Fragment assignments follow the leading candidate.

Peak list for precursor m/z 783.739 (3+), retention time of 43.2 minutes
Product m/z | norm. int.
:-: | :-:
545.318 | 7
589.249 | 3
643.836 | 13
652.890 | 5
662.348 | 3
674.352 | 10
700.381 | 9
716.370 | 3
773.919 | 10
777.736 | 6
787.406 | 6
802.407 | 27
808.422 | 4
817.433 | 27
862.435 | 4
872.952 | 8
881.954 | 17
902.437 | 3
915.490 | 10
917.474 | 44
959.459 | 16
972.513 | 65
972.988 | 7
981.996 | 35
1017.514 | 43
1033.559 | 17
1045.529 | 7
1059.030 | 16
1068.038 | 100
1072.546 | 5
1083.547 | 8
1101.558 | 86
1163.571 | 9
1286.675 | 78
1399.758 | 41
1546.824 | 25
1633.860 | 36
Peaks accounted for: 643.836 [y10 2+], 674.352 [y5], 700.381 [y11 2+], 773.919 [y12 2+], 777.736 [precursor-H2O 3+], 802.407 [y6], 808.422 [y13-H2O 2+], 817.433 [y13 2+], 872.952 [y14-H2O 2+], 881.954 [y14 2+], 915.490 [y7], 917.474 [y15 2+], 972.513 [y8], 972.988 [y16-H2O 2+], 981.996 [y16 2+], 1017.514 [y17 2+], 1045.529 [b10-H2O], 1059.030 [y18-H2O 2+], 1068.038 [y18 2+], 1083.547 [y9-H2O], 1101.558 [y9], 1286.675 [y10], 1399.758 [y11], 1546.824 [y12], 1633.860 [y13]
Top hit: TLTAEAESFLK[+57.0215]EGIQEQLER
Chance of being right: 0.90
Modified residues: carbamidomethylation on K11 | Chemical formula: C101H165N27O37 | Monoisotopic mass: 2348.1860 Da | Bonds covered: 14 of 19 | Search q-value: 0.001 | Protein match: ATP synthase subunit alpha, chloroplastic (atpA, P56757) | Precursor neutral mass: 2348.195 Da | Residues whose order the peaks leave open: T1-L2, E16-R20

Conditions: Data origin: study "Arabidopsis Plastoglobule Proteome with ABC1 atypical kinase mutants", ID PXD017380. Species of origin: Arabidopsis thaliana. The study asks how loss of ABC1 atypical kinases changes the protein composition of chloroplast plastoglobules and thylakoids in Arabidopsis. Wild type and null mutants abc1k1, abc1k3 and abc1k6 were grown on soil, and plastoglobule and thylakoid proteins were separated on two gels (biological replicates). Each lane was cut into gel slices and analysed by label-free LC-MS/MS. Sample conditions: strain: Col-0; time: 2.5 weeks growth; medium: soil, 16 hour photoperiod. The proteins were cleaved with trypsin. Measured on Q Exactive.